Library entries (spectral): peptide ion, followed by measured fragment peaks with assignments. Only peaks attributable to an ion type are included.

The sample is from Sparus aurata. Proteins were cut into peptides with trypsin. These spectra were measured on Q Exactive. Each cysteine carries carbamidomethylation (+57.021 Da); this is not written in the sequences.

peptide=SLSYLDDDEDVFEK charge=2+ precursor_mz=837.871
120.080 21 imm. F
129.101 18 y1-H2O
130.085 9 y1-NH3
136.075 54 imm. Y
147.112 19 y1
173.127 100 a2
201.122 74 b2
223.106 54 SY-CO internal
229.117 10 LD internal
249.158 10 YL-CO internal
251.101 30 SY internal
258.143 17 y2-H2O
270.143 48 b3-H2O
276.154 6 y2
277.154 6 YL internal
288.153 29 b3
346.174 7 LSY-H2O internal
360.102 5 DDE internal
364.184 7 LSY internal
405.211 12 y3-H2O
423.220 42 y3
433.205 22 b4-H2O
451.215 6 b4
522.289 20 y4
637.315 10 y5
766.354 12 y6
881.383 12 y7
996.405 26 y8
1111.434 64 y9
1224.516 53 y10
1387.579 17 y11
1474.603 21 y12
Certainty: 99%

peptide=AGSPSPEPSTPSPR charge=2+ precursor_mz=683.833
101.071 11 a2
102.055 11 imm. E
129.065 9 b2
157.096 18 SP-CO internal
167.081 12 SP-H2O internal
175.118 10 y1
185.091 35 SP internal
199.106 13 TP internal
216.097 9 b3
227.101 38 PE internal
254.112 5 SPS-H2O internal
255.144 5 y2-NH3
272.123 6 SPS internal
313.149 6 b4
371.195 24 y7++
382.168 12 b5-H2O
400.180 9 b5
411.185 11 PSPE internal
456.253 20 y4
484.243 43 y9++
527.759 11 y10++
557.299 5 y5
576.284 23 y11++
608.263 5 b7-H2O
610.794 17 y12-H2O++
644.333 5 y6
741.383 100 y7
870.423 10 y8
949.459 5 y9-H2O
967.477 87 y9
1054.509 22 y10
1151.555 14 y11
Certainty: 99%